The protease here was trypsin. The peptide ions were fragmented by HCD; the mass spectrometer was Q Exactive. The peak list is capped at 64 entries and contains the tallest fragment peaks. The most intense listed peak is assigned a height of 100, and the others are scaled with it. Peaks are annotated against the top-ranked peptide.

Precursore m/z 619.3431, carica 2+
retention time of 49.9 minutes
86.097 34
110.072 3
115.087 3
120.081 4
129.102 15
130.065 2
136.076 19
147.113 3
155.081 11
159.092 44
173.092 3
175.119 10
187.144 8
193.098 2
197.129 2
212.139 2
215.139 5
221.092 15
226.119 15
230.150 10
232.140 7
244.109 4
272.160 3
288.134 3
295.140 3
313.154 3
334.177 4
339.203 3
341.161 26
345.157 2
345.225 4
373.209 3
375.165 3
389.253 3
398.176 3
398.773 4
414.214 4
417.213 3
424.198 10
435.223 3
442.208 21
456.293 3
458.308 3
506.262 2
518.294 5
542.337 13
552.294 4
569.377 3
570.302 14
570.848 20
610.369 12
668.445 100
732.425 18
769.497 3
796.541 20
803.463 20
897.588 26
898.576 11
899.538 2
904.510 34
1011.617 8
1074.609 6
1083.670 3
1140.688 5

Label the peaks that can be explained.
immonium L/I (86.10) | immonium Y (136.08) | y1 (175.12) | a2 (193.10) | b2 (221.09) | int GIT (272.16) | b3 (334.18) | y3 (389.25) | b4-H2O (417.21) | b4 (435.22) | b5 (506.26) | y4 (518.29) | y6 (732.43) | y7 (803.46) | y8 (904.51) | y10 (1074.61)

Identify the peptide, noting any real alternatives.
- YGITALTETLR	0.99

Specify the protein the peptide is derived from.
Farnesol dehydrogenase-like (PSYICH_LOCUS7522, A0A9P0CMN1), residues 167 to 177.

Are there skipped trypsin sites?
There are none.

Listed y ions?
y1, y3, y4, y6, y7, y8 and y10.